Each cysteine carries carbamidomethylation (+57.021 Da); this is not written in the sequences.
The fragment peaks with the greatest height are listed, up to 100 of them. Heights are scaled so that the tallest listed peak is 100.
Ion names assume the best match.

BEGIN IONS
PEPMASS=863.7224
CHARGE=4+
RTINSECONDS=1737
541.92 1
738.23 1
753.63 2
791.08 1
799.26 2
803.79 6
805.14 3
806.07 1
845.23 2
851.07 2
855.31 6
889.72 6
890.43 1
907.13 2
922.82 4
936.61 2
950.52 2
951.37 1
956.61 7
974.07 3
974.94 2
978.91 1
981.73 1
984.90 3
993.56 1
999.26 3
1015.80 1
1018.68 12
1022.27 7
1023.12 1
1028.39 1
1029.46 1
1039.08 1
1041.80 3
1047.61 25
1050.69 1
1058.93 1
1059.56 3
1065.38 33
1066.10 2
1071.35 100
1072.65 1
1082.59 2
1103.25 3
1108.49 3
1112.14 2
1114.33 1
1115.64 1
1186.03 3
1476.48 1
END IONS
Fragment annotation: 753.63 b14++ | 805.14 y16++ | 889.72 y25+++ | 956.61 b10 | 974.07 y19++ | 999.26 y28+++ | 1018.68 b19-H2O++ or y29+++ | 1071.35 y31+++ | 1082.59 y10 | 1186.03 b23++
Peptide: IQASGETVGLHHFKPIKPLGSGDTGSVHLVELK, probable
Molecular formula: C155H251N43O46
Theoretical neutral mass: 3450.8623 Da
Explained intensity: 51%
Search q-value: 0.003
Order not shown by the fragments: I1-Q2, A3-G5, E6-V8, G9-L10, H11-K14, P15-K17, P18-D23, T24-K33

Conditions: The biological material was derived from Arabidopsis thaliana. Experimental condition: material: recombinant phototropin2 protein. The digest was prepared with trypsin. Precursors were fragmented using CID; instrument: LTQ Orbitrap. The fragment scans are low resolution (about ±0.5 m/z).